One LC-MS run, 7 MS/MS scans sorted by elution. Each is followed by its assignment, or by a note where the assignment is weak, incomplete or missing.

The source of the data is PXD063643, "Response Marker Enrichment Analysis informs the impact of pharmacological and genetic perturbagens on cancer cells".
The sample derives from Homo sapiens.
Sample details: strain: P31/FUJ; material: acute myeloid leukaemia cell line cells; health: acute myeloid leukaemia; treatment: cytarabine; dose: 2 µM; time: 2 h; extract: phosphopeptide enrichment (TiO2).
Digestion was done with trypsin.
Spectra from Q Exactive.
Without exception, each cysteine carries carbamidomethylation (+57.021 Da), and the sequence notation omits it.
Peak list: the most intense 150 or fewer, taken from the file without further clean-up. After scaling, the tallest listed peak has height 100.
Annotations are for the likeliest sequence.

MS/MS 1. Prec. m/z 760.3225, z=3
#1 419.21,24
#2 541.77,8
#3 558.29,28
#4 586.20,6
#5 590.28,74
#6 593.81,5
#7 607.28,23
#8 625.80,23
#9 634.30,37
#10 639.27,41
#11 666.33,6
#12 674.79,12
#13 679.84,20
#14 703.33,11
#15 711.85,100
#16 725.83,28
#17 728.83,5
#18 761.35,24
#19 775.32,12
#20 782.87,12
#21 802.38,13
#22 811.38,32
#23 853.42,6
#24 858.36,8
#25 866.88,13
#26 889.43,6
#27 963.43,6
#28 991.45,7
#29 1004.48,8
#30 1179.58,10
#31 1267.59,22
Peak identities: 634.30 is y12^2 | 725.83 is y15-H3PO4^2 | 802.38 is y7 | 889.43 is y8 | 1267.59 is y12
Peptide: NSGSSQGLGGS(+79.97)PGSHSHTTMANK
Chance of being right: 55%
Neutral mass: 2277.946 Da

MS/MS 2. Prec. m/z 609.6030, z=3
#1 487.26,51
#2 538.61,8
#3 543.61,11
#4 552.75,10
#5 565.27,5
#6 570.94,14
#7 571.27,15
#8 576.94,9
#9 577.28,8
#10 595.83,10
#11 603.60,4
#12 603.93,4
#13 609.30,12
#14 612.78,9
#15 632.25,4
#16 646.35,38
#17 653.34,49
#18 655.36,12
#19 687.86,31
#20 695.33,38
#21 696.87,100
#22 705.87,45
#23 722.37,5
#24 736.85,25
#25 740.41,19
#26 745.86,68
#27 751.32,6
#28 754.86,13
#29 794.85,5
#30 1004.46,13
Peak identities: 487.26 is y5 | 552.75 is y11-H3PO4^2 | 576.94 is precursor-H3PO4^3 | 577.28 is precursor-H3PO4^3 iso1 | 603.60 is precursor-H2O^3 | 603.93 is precursor-H2O^3 iso1 | 653.34 is y7-H3PO4 | 695.33 is y14-H3PO4^2 | 745.86 is y15-H3PO4^2 | 751.32 is y7 | 794.85 is y15^2
Peptide: THTTALAGRS(+79.97)PS(+79.97)PASGR
Chance of being right: 80%
Alternative assignments: T(+79.97)HTTALAGRSPS(+79.97)PASGR, probability 10%
Taxon: Homo sapiens
Neutral mass: 1825.787 Da

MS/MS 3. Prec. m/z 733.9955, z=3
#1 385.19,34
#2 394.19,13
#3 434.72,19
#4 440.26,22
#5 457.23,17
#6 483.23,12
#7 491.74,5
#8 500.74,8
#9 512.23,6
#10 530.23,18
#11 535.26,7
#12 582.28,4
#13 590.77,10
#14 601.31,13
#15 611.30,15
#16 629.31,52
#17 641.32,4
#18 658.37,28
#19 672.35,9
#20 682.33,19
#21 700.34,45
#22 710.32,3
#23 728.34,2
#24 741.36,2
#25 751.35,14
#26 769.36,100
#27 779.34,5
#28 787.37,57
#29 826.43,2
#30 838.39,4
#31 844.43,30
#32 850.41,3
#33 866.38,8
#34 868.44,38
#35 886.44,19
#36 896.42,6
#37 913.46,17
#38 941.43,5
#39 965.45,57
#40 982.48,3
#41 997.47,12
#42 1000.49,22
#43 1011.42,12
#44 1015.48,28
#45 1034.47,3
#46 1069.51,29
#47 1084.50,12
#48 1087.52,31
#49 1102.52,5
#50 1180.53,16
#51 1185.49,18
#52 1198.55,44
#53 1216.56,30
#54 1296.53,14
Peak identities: 385.19 is b8-H2O^2 | 394.19 is b8^2 | 434.72 is b9-H2O^2 | 440.26 is y4 | 457.23 is y9-H3PO4^2 | 500.74 is y10-H3PO4^2 | 512.23 is b5-H2O | 530.23 is b5 | 601.31 is a6 | 611.30 is b6-H2O | 629.31 is b6 | 658.37 is y6 | 682.33 is b7-H2O | 700.34 is b7 | 769.36 is b8-H2O | 787.37 is b8 | 826.43 is y8-H2O | 844.43 is y8 | 868.44 is b9-H2O | 886.44 is b9 | 913.46 is y9-H3PO4 | 997.47 is b10-H2O | 1000.49 is y10-H3PO4 | 1011.42 is y9 | 1015.48 is b10 | 1084.50 is b11-H2O | 1087.52 is y11-H3PO4 | 1102.52 is b11 | 1185.49 is y11 | 1216.56 is y12-H3PO4 | 1296.53 is y12-H2O
Peptide: HTFSGVASVESSS(+79.97)GEAFHVGK
Chance of being right: 98%
Molecular formula: C92H139N26O35P
Explained intensity: 75%
Bonds covered: 11 of 20
Taxon: Bos taurus
Neutral mass: 2198.965 Da

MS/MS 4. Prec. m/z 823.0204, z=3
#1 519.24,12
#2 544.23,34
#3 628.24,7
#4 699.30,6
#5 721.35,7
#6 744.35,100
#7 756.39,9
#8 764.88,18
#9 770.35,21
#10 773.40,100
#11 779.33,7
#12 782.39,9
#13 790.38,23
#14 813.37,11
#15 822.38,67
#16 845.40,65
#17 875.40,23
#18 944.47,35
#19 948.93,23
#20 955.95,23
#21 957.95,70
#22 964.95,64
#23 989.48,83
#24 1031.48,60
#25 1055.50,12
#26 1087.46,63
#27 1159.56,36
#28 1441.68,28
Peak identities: 519.24 is y4 | 721.35 is y13^2 | 744.35 is y6 | 845.40 is y7 | 944.47 is y8 | 964.95 is y18-H3PO4^2 | 1055.50 is y9-NH3 | 1159.56 is y10 | 1441.68 is y13
Peptide: (-17.03)-QGGSQPSSFS(+79.97)PGQSQVTPQDQEK
Chance of being right: 45%
Alternative assignments: (-17.03)-QGGSQPS(+79.97)SFSPGQSQVTPQDQEK, probability 25%; (-17.03)-QGGSQPSS(+79.97)FSPGQSQVTPQDQEK, probability 15%
Taxon: Homo sapiens
Neutral mass: 2466.039 Da

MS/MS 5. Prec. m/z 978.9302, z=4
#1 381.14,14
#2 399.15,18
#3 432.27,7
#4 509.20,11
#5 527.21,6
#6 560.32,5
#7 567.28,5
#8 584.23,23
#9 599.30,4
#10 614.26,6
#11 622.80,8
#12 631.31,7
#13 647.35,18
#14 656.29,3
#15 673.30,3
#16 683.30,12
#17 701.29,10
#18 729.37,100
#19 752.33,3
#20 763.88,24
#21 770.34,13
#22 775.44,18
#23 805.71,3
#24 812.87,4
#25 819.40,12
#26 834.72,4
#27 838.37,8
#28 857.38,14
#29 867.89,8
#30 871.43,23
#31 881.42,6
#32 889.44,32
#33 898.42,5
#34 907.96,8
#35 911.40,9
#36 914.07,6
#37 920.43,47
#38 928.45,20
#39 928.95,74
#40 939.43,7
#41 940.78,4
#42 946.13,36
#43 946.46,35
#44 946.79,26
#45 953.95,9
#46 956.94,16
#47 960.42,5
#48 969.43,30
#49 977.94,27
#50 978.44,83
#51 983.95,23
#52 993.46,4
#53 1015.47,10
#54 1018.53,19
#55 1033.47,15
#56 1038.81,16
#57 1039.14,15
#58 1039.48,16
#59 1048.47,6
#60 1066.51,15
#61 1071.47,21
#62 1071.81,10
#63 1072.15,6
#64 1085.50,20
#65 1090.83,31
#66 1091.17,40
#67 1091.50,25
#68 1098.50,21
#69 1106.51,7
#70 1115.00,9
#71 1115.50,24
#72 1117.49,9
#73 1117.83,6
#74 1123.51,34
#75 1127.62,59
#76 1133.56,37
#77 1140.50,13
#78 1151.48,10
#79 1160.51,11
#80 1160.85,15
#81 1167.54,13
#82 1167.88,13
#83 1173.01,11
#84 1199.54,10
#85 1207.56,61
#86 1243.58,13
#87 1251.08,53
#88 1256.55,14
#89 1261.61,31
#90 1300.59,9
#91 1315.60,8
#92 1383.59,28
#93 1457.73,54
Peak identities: 399.15 is b4-H2O | 527.21 is b5-H2O | 560.32 is y5 | 567.28 is y10^2 | 584.23 is b6-H2O | 622.80 is y11-NH3^2 | 631.31 is y11^2 | 647.35 is y6 | 683.30 is b7-H2O | 701.29 is b13^2 | 729.37 is y13^2 | 763.88 is y14-H3PO4^2 | 775.44 is y7 | 812.87 is y14^2 | 867.89 is y15-H2O^2 | 871.43 is y16-H3PO4^2 | 911.40 is y16-H2O^2 | 920.43 is y16^2 | 928.45 is y17-H3PO4^2 | 1018.53 is y9 | 1048.47 is b10 | 1071.47 is y28^3 | 1071.81 is y28^3 iso1 | 1072.15 is y28^3 iso2 | 1106.51 is y19-NH3^2 | 1115.00 is y19^2 | 1123.51 is y30^3 | 1133.56 is y10 | 1199.54 is y21-NH3^2 | 1207.56 is y22-H3PO4^2 | 1243.58 is y11-H2O | 1251.08 is y23-H3PO4^2 | 1256.55 is y22^2 | 1261.61 is y11 | 1315.60 is y24-H3PO4^2 | 1383.59 is b13-H2O | 1457.73 is y13
Peptide: EGETQGVAFEHESPADFQNSQS(+79.97)PVQDQDKSQLSGR
Chance of being right: 99%
Molecular formula: C159H243N48O66P
Explained intensity: 45%
Bonds covered: 14 of 34
Taxon: Homo sapiens
Neutral mass: 3911.692 Da

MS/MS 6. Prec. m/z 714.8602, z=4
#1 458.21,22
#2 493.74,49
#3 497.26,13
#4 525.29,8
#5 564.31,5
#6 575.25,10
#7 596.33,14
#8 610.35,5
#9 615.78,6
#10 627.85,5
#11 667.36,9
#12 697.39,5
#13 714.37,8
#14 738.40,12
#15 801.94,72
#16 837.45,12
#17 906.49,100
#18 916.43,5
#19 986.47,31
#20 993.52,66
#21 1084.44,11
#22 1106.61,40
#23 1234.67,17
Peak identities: 497.26 is y11^2 | 525.29 is y5 | 596.33 is y6 | 610.35 is internal-PSALQL | 667.36 is y7 | 738.40 is y8 | 801.94 is y17^2 | 837.45 is y18^2 | 906.49 is y10 | 986.47 is b13-H3PO4 | 993.52 is y11 | 1084.44 is b13 | 1106.61 is y12 | 1234.67 is y13
Peptide: S(+79.97)PPGAGGSPPGAAVAPSALQLSPAAAAAAAHR
Chance of being right: 55%
Alternative assignments: SPPGAGGS(+79.97)PPGAAVAPSALQLSPAAAAAAAHR, probability 30%
Taxon: Homo sapiens
Neutral mass: 2855.412 Da

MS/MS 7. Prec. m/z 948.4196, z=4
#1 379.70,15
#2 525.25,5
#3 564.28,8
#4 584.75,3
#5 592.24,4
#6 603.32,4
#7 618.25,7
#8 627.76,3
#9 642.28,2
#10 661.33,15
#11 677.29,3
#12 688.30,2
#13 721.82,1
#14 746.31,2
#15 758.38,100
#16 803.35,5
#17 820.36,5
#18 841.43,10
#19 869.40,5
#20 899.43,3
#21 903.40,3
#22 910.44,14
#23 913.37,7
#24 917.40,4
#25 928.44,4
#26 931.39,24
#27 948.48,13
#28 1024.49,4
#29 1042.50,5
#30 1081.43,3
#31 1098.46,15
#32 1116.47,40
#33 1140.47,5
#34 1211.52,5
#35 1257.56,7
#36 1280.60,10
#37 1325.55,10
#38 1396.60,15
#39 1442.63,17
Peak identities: 379.70 is y6^2 | 525.25 is b6 | 564.28 is y4 | 603.32 is internal-PSAAYL | 618.25 is internal-PGNAYD | 661.33 is y5 | 688.30 is b7 | 758.38 is y6 | 841.43 is y7-H3PO4 | 903.40 is a10 | 913.37 is b10-H2O | 928.44 is y8-H3PO4 | 931.39 is b10 | 1042.50 is y9-H3PO4 | 1098.46 is b12-H2O | 1116.47 is b12 | 1140.47 is y9 | 1211.52 is y10 | 1325.55 is y11 | 1396.60 is y12 | 1442.63 is b16
Peptide: GQPGNAYDGAGQPSAAYLSM(+15.99)SQGAVANANST(+79.97)PPPYER
Chance of being right: 75%
Alternative assignments: GQPGNAYDGAGQPSAAYLSM(+15.99)SQGAVANANS(+79.97)TPPPYER, probability 15%
Taxon: Homo sapiens
Neutral mass: 3789.649 Da